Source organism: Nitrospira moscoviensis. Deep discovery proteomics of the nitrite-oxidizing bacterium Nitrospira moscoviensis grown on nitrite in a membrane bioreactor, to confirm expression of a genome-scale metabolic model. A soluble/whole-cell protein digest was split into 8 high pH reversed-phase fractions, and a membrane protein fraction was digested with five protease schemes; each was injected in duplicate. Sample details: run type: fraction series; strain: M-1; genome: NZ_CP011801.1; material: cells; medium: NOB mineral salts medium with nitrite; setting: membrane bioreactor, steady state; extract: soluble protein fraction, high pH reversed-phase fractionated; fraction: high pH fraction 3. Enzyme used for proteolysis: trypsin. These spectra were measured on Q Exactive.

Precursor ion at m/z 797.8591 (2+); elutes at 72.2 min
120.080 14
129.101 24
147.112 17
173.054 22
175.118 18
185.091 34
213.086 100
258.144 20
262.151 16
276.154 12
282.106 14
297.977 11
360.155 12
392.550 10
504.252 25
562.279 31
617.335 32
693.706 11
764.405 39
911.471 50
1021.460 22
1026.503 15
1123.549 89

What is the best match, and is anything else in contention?
DGSPDPDFFLNQSR, almost certain

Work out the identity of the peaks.
imm. F	120.08
b2+	173.05
y1+	175.12
internal-SP	185.09
internal-PD	213.09
y2+	262.15
internal-PDF	360.16
y4+	504.25
y9++	562.28
y5+	617.34
y6+	764.41
y7+	911.47
y8+	1026.50
y9+	1123.55

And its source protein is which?
3-isopropylmalate dehydratase small subunit (leuD, A0A0K2GJQ3), residues 51 to 64.

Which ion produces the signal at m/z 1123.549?
The ion observed at m/z 1123.549 is y9+. It represents the last 9 residues (PDFFLNQSR), charge 1+.